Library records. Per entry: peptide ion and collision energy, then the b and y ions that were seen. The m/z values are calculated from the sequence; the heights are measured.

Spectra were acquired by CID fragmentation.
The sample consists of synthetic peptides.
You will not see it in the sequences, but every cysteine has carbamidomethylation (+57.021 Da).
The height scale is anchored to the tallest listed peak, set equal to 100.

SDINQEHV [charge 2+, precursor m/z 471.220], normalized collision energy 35
203.066	20	b2
255.145	8	y2
316.150	17	b3
370.190	60	y6++
384.188	23	y3
412.680	24	b7++
427.704	6	y7++
430.193	10	b4
512.246	22	y4
558.252	13	b5
626.289	100	y5
687.294	2	b6
739.373	58	y6
824.353	5	b7
854.400	1	y7

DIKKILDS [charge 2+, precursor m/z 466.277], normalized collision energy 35
221.077	4	y2
229.118	7	b2
334.161	1	y3
352.221	9	y6++
356.242	7	b6++
357.213	3	b3
408.763	100	y7++
413.755	23	b7++
485.308	1	b4
575.340	12	y5
598.392	13	b5
703.435	27	y6
711.476	7	b6
826.503	1	b7

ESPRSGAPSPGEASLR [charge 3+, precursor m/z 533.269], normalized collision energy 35
365.198	45	y7++
375.235	3	y3
391.693	1	b8++
435.209	5	b9++
446.272	6	y4
457.241	29	y9++
483.736	2	b10++
512.246	2	b11++
521.270	100	y11++
575.315	2	y5
576.768	1	b12++
612.286	1	b13++
632.336	7	y6
685.326	9	b7
691.363	10	y14++
729.389	20	y7
816.421	2	y8
869.411	9	b9
913.474	2	y9

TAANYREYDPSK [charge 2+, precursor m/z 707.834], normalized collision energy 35
234.145	3	y2
331.198	46	y3
446.225	2	y4
609.288	3	y5
621.791	4	y10++
677.337	2	b6
806.379	4	b7
894.432	1	y7
969.442	3	b8
1057.495	1	y8
1084.469	100	b9
1268.554	3	b11

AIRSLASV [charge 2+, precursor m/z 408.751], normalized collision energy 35
118.086	6	y1
185.128	6	b2
205.118	62	y2
276.155	14	y3
306.695	3	b6++
341.230	32	b3
350.211	41	b7++
428.262	3	b4
476.271	8	y5
541.346	31	b5
612.383	100	b6
632.373	22	y6
699.415	79	b7

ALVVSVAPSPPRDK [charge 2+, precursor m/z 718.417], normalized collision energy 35
284.197	7	b3
383.265	3	b4
398.719	2	y7++
434.238	2	y8++
470.297	4	b5
515.294	2	y4
527.288	6	y10++
569.366	4	b6
576.822	11	y11++
612.346	15	y5
626.356	6	y12++
640.403	6	b7
682.898	2	y13++
699.378	5	y6
796.431	100	y7
867.468	56	y8
966.537	12	y9
1053.569	20	y10
1152.637	6	y11
1174.694	1	b12
1289.721	2	b13

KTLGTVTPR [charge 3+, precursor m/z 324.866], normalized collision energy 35
136.589	5	y2++
175.119	5	y1
187.113	7	y3++
236.648	5	y4++
272.172	40	y2
287.171	10	y5++
300.689	14	b6++
315.682	10	y6++
351.213	29	b7++
373.219	100	y3
399.740	10	b8++
400.255	7	b4
422.748	12	y8++
472.288	10	y4
501.303	24	b5
600.372	10	b6

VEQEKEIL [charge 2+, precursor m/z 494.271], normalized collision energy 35
229.118	27	b2
245.186	7	y2
357.177	8	b3
372.182	7	b6++
374.229	2	y3
380.216	16	y6++
428.724	48	b7++
444.737	7	y7++
486.219	26	b4
502.324	5	y4
614.314	5	b5
631.366	14	y5
743.357	48	b6
759.425	56	y6
856.441	100	b7
888.467	2	y7

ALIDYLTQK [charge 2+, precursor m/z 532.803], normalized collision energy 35
185.128	28	b2
275.171	3	y2
298.213	15	b3
376.219	34	y3
413.239	11	b4
440.742	67	y7++
489.303	15	y4
497.284	7	y8++
576.303	12	b5
652.366	26	y5
689.387	22	b6
767.393	84	y6
790.435	4	b7
880.477	100	y7
918.493	5	b8

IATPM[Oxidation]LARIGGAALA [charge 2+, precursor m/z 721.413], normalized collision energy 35
274.176	3	y3
286.176	2	b3
345.213	2	y4
402.235	1	y5
459.256	4	y6
520.800	3	b10++
530.264	1	b5
549.310	2	b11++
572.340	5	y7
578.829	60	y12++
584.829	31	b12++
620.348	100	b13++
629.353	33	y13++
643.348	2	b6
664.871	10	y14++
676.890	75	b14++
714.385	3	b7
728.441	7	y8
799.478	7	y9
870.487	8	b8
912.562	3	y10
983.571	12	b9
1040.592	7	b10
1059.598	3	y11
1097.614	3	b11
1156.651	12	y12
1168.651	9	b12
1239.688	6	b13
1257.698	1	y13

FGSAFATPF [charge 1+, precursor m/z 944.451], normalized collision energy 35
364.187	5	y3
510.235	8	b5
581.272	11	b6
582.292	5	y5
682.320	100	b7
779.372	5	b8

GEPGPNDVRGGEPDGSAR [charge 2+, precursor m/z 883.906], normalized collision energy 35
390.210	27	y4
550.776	23	y11++
602.289	13	y6
667.268	2	b7
713.837	1	y14++
761.332	3	b16++
790.874	100	y16++
845.375	6	y9
922.438	2	b9
979.459	4	b10
1100.544	9	y11
1165.523	13	b12
1377.603	28	b14
1592.694	1	b17

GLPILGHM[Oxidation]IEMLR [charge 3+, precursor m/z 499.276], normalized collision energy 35
558.289	11	y9++
614.831	11	y10++
663.357	100	y11++